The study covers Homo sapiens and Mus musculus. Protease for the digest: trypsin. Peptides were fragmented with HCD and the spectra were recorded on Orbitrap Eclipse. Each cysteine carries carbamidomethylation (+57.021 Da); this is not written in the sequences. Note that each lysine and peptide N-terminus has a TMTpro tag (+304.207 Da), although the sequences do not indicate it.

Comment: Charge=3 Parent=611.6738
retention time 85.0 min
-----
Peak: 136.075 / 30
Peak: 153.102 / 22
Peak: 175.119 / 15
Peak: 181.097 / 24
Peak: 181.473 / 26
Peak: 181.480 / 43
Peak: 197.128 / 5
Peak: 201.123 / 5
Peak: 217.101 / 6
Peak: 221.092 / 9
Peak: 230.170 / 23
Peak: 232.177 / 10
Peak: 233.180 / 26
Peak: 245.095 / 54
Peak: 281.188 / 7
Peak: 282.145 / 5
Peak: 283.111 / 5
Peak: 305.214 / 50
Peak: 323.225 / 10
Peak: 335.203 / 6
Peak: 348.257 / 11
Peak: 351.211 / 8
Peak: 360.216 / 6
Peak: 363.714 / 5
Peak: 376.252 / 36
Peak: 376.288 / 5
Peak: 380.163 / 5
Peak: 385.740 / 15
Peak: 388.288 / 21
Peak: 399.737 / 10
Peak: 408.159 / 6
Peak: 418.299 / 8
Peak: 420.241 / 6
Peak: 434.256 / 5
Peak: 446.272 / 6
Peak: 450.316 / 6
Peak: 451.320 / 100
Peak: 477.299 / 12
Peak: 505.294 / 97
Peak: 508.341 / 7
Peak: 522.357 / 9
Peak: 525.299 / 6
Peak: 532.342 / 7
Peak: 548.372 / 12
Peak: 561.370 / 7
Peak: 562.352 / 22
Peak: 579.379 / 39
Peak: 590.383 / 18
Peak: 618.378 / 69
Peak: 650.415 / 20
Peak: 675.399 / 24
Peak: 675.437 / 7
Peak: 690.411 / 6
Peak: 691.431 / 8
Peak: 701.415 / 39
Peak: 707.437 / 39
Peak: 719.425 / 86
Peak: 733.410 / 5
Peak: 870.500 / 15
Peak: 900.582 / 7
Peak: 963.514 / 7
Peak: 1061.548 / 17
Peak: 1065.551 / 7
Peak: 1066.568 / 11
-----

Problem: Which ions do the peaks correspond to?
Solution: 451.320 -> y1 | 579.379 -> y2 | 650.415 -> y3 | 707.437 -> y4 | 870.500 -> y5 | 376.252 -> b1 | 505.294 -> b2 | 618.378 -> b3 | 719.425 -> b4 | 963.514 -> b6 | 561.370 -> y2-18 | 562.352 -> y2-17 | 690.411 -> y4-17 | 701.415 -> b4-18 | 348.257 -> a1 | 477.299 -> a2 | 590.383 -> a3 | 691.431 -> a4 | 217.101 -> int PM[Oxidation]-28 | 221.092 -> int YG | 245.095 -> int PM[Oxidation] | 408.159 -> int PM[Oxidation]Y | 136.075 -> immonium Y | 305.214 -> cleaved tag

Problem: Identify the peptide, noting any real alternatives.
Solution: AEITPM[Oxidation]YGAQK, probability 99%